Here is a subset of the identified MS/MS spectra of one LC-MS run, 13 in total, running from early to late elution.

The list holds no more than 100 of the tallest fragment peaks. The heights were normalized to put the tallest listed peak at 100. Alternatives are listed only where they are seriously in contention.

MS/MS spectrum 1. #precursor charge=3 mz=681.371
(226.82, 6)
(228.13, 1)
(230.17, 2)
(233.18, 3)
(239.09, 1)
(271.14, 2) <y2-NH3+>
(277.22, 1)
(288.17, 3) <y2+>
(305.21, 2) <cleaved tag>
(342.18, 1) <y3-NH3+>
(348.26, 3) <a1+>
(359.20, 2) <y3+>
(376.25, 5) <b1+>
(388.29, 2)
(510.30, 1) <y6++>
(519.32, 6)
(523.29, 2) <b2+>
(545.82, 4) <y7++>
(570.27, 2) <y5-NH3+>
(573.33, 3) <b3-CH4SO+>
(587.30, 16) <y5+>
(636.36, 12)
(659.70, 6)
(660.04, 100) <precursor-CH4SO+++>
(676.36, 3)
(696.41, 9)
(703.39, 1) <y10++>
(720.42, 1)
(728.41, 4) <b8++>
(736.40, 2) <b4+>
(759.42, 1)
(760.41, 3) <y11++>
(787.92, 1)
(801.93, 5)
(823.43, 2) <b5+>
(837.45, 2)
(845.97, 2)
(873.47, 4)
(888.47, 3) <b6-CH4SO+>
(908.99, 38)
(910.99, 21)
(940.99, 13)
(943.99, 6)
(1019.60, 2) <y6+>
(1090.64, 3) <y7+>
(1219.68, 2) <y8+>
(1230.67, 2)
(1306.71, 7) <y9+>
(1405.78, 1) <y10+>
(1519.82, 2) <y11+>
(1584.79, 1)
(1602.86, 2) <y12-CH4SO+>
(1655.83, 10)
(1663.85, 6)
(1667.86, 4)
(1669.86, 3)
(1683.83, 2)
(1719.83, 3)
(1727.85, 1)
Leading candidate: (tmtpro)-AM(ox)NVSEAK(tmtpro)PMAP(ox)R 90% / (tmtpro)-AM(ox)NVSEAK(tmtpro)PM(ox)APR 10%

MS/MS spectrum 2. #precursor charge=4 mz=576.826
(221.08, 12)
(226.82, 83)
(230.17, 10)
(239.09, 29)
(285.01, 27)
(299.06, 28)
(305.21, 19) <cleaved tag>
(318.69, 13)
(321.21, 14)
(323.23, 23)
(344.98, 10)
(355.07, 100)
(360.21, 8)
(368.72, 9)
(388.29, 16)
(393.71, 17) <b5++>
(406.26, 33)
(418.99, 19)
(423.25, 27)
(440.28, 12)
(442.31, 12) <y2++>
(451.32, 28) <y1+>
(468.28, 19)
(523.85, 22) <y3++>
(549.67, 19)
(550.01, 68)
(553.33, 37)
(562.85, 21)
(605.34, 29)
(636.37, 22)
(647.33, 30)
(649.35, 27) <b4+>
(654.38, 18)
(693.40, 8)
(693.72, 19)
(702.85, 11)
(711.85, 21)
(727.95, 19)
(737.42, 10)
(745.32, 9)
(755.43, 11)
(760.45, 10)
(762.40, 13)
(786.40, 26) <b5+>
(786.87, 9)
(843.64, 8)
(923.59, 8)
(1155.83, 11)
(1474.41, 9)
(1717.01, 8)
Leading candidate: (tmtpro)-GGTEHPM(ox)DLYK(tmtpro)K(tmtpro) 90%

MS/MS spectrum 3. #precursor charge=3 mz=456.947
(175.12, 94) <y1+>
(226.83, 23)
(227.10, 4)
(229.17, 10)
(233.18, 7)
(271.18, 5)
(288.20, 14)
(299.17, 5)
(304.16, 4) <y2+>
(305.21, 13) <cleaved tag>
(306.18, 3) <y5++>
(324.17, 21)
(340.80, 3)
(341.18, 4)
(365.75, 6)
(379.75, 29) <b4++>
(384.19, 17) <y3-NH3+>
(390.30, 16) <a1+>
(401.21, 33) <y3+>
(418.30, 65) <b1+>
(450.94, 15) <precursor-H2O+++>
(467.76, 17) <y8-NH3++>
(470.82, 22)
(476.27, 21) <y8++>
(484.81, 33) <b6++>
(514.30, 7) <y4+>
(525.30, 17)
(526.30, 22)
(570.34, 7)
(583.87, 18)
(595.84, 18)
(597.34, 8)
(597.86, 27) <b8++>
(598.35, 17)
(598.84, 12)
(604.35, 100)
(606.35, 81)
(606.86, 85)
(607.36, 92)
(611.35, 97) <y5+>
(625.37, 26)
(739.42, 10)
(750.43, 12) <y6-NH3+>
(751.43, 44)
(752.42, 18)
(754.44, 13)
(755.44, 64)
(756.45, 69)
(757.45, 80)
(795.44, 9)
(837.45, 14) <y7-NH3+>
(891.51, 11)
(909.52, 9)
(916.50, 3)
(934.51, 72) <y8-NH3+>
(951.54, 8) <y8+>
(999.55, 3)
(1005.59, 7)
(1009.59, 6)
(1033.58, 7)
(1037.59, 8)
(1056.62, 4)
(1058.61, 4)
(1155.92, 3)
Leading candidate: (tmtpro)-LPSRPLPER 99%

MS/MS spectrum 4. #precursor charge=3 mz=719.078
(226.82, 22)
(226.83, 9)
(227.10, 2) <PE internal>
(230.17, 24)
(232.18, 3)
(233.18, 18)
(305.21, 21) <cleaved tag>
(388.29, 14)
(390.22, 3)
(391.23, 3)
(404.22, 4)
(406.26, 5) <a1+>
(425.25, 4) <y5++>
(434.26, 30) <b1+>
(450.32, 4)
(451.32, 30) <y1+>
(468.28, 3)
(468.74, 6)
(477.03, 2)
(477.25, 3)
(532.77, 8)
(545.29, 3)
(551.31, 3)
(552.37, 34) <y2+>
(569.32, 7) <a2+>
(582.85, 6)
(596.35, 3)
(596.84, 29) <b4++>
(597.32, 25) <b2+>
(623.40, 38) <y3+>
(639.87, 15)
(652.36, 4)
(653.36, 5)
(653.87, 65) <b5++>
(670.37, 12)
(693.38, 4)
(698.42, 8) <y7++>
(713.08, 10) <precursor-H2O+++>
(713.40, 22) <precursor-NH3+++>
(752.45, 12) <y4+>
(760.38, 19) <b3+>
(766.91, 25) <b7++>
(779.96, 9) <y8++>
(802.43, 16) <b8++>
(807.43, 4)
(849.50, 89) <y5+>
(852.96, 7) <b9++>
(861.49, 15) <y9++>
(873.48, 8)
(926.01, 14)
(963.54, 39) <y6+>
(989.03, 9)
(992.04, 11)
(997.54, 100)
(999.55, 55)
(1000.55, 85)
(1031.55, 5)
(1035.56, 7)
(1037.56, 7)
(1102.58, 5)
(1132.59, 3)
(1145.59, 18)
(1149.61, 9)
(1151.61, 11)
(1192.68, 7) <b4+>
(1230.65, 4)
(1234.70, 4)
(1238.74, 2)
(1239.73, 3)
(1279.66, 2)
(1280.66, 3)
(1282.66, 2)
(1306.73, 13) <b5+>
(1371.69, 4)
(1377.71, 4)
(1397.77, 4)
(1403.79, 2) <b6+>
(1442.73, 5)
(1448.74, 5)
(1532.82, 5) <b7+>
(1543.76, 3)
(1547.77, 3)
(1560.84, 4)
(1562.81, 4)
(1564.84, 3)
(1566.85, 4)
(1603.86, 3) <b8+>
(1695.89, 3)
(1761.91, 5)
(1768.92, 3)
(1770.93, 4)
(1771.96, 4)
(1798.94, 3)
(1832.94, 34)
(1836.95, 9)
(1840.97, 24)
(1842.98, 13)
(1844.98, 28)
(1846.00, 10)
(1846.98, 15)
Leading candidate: (tmtpro)-EYYK(tmtpro)NPEATK(tmtpro) 99%
Looks chimeric with: (tmtpro)-YTTHEQFK(tmtpro)QQTAESQAVIR (4+, m/z 719.14): b3+ 670.37, b4+ 807.43, y8+ 873.48, y10+ 1102.58, y11+ 1230.65, b9+ 1771.96

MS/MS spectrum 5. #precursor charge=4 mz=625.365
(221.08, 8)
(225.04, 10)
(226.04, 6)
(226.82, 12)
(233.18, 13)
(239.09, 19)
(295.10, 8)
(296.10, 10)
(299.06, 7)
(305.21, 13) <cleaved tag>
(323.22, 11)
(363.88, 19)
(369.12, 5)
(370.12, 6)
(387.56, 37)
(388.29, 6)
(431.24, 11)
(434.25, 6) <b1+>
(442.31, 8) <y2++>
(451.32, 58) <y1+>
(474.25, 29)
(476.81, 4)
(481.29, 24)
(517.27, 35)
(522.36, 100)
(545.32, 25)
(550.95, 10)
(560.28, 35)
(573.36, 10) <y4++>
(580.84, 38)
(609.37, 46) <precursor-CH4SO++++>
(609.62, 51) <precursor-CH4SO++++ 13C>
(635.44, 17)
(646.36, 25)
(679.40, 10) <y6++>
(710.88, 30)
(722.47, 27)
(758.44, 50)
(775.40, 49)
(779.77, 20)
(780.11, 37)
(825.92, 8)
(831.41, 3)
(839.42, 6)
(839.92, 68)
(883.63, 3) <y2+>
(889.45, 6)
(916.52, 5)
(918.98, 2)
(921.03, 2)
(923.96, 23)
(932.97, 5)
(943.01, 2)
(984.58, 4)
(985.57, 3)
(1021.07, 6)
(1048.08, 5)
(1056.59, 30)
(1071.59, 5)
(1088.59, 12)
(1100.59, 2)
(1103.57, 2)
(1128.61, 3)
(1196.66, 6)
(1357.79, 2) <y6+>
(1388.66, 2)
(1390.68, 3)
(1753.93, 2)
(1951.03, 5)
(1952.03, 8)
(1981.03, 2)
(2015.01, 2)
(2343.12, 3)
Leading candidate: (tmtpro)-EGM(ox)K(tmtpro)APDFDK(tmtpro)K(tmtpro) 90%

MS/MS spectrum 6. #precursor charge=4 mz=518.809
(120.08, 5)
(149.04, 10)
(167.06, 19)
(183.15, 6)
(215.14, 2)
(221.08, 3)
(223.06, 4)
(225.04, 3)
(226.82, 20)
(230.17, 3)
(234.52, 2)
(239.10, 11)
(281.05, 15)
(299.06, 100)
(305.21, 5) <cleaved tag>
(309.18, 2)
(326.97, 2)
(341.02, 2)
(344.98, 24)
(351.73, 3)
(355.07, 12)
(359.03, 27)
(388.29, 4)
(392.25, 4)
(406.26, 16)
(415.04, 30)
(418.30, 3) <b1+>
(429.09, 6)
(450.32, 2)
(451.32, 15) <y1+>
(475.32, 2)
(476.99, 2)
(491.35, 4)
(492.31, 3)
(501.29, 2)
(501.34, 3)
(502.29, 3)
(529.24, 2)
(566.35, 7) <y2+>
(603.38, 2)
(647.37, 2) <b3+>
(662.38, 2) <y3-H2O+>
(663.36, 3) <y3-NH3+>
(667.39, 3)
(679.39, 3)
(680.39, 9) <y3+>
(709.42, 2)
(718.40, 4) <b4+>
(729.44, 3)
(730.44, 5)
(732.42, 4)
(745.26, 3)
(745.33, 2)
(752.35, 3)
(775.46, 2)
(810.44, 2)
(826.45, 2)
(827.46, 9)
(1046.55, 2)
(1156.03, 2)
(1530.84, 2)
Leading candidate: (tmtpro)-IDNALEK(tmtpro)NDK(tmtpro) 90%

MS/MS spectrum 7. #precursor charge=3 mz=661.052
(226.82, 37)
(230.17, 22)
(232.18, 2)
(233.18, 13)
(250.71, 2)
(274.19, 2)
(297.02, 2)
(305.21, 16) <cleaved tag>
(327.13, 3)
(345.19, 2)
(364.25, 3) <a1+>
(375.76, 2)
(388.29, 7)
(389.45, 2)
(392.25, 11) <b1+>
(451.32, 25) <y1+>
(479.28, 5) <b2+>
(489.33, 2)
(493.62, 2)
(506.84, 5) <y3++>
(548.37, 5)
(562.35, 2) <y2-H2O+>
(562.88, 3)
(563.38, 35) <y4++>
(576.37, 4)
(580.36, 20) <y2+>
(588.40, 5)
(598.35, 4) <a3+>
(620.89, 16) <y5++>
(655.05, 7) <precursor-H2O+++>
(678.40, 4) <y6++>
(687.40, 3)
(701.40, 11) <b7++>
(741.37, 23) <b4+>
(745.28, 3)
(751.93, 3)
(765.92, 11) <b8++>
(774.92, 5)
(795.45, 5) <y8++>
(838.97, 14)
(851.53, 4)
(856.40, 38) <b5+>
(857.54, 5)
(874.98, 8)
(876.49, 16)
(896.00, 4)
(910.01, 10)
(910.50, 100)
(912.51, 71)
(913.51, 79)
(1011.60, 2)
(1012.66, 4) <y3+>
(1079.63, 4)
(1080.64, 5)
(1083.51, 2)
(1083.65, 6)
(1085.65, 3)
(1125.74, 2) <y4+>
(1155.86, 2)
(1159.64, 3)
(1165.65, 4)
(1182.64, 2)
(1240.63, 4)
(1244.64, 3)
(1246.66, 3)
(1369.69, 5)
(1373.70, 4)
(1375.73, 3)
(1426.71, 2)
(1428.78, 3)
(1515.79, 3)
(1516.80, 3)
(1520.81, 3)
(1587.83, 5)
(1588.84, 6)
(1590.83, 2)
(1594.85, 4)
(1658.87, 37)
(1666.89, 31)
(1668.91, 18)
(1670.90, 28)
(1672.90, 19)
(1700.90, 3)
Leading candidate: (tmtpro)-SSFDDLK(tmtpro)EK(tmtpro) 99%

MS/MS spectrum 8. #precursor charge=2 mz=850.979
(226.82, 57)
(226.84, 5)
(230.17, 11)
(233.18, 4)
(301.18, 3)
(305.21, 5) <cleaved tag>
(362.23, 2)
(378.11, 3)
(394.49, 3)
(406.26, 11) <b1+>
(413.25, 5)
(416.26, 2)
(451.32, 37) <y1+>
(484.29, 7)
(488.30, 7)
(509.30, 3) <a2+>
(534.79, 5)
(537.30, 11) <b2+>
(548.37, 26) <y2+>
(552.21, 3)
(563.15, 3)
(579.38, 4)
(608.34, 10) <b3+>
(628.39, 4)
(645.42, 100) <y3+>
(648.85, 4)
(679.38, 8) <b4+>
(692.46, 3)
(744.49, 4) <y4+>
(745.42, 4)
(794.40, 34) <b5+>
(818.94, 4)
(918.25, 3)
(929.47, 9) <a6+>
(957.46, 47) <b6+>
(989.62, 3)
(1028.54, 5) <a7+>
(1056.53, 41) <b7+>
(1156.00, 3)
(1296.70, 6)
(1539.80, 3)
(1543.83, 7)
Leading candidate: (tmtpro)-TMAADYVPPK(tmtpro) 99%

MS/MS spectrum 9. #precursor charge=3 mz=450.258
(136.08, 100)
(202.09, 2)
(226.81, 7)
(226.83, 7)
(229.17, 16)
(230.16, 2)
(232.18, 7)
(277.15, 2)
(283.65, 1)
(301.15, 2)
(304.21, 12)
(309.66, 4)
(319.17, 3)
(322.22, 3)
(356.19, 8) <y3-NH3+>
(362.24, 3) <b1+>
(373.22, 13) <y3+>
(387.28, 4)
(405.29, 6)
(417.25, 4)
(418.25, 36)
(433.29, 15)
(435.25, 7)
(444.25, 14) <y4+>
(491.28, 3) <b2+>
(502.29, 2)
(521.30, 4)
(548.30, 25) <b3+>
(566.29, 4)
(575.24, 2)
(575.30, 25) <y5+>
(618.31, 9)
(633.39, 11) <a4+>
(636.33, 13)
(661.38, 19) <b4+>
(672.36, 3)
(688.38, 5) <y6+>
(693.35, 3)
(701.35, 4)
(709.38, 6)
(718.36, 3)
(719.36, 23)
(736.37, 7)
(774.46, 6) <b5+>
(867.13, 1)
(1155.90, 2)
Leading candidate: (tmtpro)-GEGLLMAPTR 99%

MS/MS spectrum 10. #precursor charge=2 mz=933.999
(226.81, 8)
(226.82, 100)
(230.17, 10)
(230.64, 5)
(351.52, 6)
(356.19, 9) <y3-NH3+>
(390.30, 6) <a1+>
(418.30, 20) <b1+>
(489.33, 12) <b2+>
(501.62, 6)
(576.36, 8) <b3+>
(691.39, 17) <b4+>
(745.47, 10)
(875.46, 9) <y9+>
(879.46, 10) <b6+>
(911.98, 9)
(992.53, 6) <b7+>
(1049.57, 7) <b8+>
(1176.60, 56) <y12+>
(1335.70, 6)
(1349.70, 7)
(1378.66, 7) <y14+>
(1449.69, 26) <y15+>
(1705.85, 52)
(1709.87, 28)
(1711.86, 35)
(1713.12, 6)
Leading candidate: (tmtpro)-LASDGMIGVGTTSPTR 90%

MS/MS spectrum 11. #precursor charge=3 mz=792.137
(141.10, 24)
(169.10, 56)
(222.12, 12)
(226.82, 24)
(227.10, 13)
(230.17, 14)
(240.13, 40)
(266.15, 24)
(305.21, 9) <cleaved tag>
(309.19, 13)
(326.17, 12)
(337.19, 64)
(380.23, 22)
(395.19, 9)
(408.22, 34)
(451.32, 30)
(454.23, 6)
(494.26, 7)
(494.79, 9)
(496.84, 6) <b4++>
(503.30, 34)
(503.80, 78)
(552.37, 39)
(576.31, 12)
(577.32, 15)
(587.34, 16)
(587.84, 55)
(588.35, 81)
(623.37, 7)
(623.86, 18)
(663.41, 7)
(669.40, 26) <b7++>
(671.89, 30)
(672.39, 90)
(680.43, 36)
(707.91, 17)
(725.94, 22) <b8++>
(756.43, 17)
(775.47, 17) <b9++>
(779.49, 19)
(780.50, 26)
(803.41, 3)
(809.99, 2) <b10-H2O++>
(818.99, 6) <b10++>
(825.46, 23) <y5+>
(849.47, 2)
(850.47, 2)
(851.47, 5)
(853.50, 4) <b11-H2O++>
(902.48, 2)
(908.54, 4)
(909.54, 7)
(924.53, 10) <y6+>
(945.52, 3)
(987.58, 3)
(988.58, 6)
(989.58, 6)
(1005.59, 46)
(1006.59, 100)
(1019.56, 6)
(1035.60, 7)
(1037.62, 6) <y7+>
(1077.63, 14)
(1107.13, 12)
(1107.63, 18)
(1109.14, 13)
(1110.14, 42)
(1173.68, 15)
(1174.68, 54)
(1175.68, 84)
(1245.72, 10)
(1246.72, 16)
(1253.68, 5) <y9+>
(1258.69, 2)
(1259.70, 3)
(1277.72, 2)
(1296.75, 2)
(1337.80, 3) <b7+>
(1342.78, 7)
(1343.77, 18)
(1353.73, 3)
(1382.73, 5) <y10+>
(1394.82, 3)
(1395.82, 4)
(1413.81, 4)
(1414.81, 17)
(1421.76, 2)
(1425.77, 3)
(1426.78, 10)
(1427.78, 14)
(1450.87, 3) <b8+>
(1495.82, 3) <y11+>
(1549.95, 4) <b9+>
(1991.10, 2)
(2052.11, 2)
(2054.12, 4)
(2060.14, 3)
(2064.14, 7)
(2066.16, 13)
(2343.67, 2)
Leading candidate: (tmtpro)-AAK(tmtpro)IESELVSSK(tmtpro)AE 90%

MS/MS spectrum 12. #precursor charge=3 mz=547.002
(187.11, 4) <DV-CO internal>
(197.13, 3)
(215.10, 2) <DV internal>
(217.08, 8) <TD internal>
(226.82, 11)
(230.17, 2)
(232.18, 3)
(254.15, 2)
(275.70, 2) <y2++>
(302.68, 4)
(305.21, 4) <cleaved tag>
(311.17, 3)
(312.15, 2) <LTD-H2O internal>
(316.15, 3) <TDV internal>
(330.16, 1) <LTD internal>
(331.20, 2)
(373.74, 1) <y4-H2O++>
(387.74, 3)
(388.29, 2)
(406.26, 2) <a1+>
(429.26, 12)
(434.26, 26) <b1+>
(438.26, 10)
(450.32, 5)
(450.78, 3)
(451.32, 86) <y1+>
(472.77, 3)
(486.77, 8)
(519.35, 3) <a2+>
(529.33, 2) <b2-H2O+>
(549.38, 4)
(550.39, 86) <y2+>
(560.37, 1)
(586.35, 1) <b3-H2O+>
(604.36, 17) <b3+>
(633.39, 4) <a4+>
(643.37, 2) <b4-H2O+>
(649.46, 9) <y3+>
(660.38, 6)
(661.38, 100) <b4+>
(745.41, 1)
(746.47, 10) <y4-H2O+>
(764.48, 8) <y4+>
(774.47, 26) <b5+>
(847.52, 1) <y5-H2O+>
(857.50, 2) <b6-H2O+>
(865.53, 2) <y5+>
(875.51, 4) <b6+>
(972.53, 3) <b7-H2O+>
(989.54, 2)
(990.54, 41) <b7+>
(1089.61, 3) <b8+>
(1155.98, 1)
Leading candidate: (tmtpro)-EIGGLTDVVK(tmtpro) 99%

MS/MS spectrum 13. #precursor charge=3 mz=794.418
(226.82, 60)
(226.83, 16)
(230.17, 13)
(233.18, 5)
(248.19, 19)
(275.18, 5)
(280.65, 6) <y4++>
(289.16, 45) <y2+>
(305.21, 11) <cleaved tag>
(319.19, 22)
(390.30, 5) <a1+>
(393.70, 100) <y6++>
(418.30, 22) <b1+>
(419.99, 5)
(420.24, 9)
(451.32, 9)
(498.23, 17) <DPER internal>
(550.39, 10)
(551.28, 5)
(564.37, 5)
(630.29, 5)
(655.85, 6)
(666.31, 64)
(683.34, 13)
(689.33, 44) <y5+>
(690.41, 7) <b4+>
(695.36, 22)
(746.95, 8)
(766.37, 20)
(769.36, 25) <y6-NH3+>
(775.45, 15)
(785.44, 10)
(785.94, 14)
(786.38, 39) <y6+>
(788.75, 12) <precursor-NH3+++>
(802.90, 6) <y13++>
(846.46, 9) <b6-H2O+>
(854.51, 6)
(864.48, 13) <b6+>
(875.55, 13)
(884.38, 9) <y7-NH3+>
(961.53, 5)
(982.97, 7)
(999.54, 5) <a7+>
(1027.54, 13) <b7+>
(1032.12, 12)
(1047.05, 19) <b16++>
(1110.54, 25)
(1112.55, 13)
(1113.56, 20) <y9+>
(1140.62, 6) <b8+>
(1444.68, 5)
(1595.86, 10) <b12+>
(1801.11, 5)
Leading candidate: (tmtpro)-ISNASSYIQLVDPERDNR 99%

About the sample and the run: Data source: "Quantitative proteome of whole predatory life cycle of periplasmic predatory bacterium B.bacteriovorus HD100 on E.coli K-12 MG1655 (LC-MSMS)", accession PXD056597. Sampled organism(s): Bdellovibrio bacteriovorus HD100. Sample conditions: strain: HD100 and K-12 MG1655; material: cell pellet; genotype: wild type; medium: Ca/HEPES buffer. Protease used: trypsin. Acquisition instrument: Orbitrap Fusion Lumos.